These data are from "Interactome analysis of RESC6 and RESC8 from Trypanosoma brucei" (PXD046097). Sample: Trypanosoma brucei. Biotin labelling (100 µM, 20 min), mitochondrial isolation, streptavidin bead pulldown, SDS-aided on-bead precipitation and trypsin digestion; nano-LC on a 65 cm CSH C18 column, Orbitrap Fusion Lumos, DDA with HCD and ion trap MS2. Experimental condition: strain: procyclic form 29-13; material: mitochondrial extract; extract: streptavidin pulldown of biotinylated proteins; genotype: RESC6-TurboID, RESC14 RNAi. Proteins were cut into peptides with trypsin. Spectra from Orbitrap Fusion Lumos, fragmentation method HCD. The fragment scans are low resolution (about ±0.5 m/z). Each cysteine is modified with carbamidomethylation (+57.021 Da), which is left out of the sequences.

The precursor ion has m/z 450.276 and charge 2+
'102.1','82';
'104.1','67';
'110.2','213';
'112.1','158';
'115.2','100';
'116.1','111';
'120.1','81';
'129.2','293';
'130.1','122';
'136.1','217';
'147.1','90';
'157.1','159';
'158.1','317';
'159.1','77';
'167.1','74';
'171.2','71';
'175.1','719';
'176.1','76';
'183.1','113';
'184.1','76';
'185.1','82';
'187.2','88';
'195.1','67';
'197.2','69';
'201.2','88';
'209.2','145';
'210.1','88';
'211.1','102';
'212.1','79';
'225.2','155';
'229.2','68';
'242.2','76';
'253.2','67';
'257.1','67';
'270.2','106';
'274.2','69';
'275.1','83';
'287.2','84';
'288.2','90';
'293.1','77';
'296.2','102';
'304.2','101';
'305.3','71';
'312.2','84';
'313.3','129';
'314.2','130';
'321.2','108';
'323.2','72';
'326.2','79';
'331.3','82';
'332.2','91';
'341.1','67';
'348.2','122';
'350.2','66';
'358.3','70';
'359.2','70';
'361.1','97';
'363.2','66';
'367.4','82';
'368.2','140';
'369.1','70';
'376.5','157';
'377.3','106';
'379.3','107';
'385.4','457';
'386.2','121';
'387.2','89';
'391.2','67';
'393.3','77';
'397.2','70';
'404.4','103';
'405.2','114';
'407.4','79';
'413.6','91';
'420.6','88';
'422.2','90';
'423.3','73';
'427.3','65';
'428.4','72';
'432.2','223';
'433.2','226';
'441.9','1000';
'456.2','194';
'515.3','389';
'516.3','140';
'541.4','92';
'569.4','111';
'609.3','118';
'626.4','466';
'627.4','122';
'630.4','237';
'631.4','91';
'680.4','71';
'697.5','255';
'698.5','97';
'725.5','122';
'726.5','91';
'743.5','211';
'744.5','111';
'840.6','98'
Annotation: y1 (175.1); b6 (626.4); b3 (385.4); y5 (515.3); y1-NH3 (158.1); a1 (129.2); y6 (630.4); y7 (743.5); b4 (456.2); b3-NH3 (368.2); y5 M+1 (516.3); y3-H2O (313.3); b7 (725.5); b6 M+1 (627.4); b3 M+1 (386.2); b6-NH3 (609.3); b5 (569.4); y7 M+1 (744.5); b2 (270.2); y6 M+1 (631.4); y3 (331.3); a2 (242.2); y2 (274.2); y2-NH3 (257.1); b2-NH3 (253.2); y4-NH3 (427.3)
Leading candidate: RLDALGVR (near certain, 99%)
PTMs: none; Matched intensity: 38%; Bonds covered: 7 of 7; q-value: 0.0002; Neutral mass: 898.537 Da